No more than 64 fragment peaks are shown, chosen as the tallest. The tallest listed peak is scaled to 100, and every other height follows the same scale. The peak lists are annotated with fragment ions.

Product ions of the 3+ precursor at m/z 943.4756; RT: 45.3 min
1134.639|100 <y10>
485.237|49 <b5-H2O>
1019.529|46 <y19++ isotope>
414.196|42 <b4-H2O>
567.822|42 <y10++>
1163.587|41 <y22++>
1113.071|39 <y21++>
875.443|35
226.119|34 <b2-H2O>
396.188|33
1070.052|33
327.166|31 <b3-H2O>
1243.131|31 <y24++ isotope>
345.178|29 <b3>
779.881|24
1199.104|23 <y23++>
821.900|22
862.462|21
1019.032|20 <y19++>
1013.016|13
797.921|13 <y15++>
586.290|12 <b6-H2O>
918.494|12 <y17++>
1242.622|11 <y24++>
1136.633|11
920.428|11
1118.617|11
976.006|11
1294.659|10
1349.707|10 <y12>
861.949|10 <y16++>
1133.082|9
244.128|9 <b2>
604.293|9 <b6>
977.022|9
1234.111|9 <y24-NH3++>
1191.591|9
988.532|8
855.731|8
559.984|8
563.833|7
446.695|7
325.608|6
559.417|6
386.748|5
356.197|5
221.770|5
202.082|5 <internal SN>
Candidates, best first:
1) (carb)-SLTSATSTSNIQSSASQPPRPQQGQVK (prob. 90%)
Matched intensity: 66%
Protein's organism: Homo sapiens
Neutral mass: 2827.405 Da
Order taken from the database: S1-L2, S7-T8, S9-N10, S13-A15, S16-Q17, P18-K27

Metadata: The sample is from Homo sapiens. Sample details: strain: U2OS; treatment: untreated; time: 0 h; extract: His10-SUMO-2 conjugate purification (denaturing). Proteolysis: trypsin. Fragmentation method: HCD.